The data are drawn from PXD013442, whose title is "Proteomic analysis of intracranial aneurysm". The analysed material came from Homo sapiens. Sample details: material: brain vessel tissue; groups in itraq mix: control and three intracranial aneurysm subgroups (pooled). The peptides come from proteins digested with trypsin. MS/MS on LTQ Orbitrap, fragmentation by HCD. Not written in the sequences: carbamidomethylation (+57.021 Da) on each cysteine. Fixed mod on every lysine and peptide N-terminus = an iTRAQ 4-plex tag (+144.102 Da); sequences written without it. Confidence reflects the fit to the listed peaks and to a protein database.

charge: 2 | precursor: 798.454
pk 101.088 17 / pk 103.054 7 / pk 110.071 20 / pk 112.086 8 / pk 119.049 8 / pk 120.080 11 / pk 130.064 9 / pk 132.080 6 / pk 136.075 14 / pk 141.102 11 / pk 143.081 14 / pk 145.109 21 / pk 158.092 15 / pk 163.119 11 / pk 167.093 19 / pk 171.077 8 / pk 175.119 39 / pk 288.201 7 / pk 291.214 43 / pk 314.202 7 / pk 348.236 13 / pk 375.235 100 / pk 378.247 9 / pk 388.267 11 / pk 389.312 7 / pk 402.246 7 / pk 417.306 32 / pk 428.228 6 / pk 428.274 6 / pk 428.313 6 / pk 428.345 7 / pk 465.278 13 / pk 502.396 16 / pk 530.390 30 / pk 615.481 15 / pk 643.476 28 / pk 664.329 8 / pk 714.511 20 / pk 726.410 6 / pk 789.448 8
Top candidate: KLIASMSSDSLR
Probability: 0.99
Other contenders: nothing close
Formula: C62[13C]6H122N18[15N]2O21S; Theoretical neutral mass: 1594.8956 Da; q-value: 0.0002; From protein: Coagulation factor XIII A chain (F13A1, P00488); Protein positions: 705-716; Precursor neutral mass: 1594.893 Da
Fragment assignments:
pk 101.088 17 = unknown / pk 103.054 7 = unknown / pk 110.071 20 = unknown / pk 112.086 8 = immonium R-NH3 / pk 119.049 8 = unknown / pk 120.080 11 = unknown / pk 130.064 9 = unknown / pk 132.080 6 = unknown / pk 136.075 14 = unknown / pk 141.102 11 = unknown / pk 143.081 14 = unknown / pk 145.109 21 = intact tag / pk 158.092 15 = y(1)-NH3+ / pk 163.119 11 = unknown / pk 167.093 19 = unknown / pk 171.077 8 = unknown / pk 175.119 39 = y(1)+ / pk 288.201 7 = y(2)+ / pk 291.214 43 = unknown / pk 314.202 7 = unknown / pk 348.236 13 = unknown / pk 375.235 100 = y(3)+ / pk 378.247 9 = unknown / pk 388.267 11 = unknown / pk 389.312 7 = a(1)+ / pk 402.246 7 = unknown / pk 417.306 32 = b(1)+ / pk 428.228 6 = unknown / pk 428.274 6 = unknown / pk 428.313 6 = unknown / pk 428.345 7 = unknown / pk 465.278 13 = unknown / pk 502.396 16 = a(2)+ / pk 530.390 30 = b(2)+ / pk 615.481 15 = a(3)+ / pk 643.476 28 = b(3)+ / pk 664.329 8 = y(6)+ / pk 714.511 20 = b(4)+ / pk 726.410 6 = unknown / pk 789.448 8 = precursor-H2O++